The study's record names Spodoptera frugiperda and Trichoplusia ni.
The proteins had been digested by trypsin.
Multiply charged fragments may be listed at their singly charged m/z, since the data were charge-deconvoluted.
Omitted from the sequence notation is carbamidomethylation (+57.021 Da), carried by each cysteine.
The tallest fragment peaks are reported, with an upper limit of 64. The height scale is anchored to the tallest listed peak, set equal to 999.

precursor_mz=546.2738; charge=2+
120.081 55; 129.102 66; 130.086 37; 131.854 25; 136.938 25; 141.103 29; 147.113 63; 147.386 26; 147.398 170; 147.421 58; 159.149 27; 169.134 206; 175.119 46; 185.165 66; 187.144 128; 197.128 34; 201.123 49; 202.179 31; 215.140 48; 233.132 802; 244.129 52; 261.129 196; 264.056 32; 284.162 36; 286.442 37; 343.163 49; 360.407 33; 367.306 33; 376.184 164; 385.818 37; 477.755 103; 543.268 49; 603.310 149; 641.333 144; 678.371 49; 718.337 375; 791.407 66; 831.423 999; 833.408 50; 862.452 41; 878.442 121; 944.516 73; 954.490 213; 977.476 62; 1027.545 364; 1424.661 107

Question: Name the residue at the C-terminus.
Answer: Lysine [K].

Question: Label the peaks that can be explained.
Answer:
- 147.113: y1+
- 376.184: y3+
- 603.310: y5+
- 718.337: y6+
- 831.423: y7+
- 944.516: y8+
- 261.129: b2+
- 129.102: y1-H2O+
- 130.086: y1-NH3+
- 244.129: y2-H2O+
- 197.128: b2-CH4SO+
- 233.132: a2+
- 343.163: int LDN

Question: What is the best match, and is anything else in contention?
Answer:
  M[Oxidation]ILDNLNDK	99%

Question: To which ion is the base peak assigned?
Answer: The peak at m/z 831.423 is y7+: the last 7 residues (LDNLNDK), charge 1+.

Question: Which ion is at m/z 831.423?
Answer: The m/z 831.423 peak is y7+, meaning the last 7 residues (LDNLNDK), charge 1+.

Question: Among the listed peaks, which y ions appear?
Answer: y1, y3, y5, y6, y7 and y8.

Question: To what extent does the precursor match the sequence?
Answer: From the calculated m/z, 546.2737, an error of +0.2 ppm follows.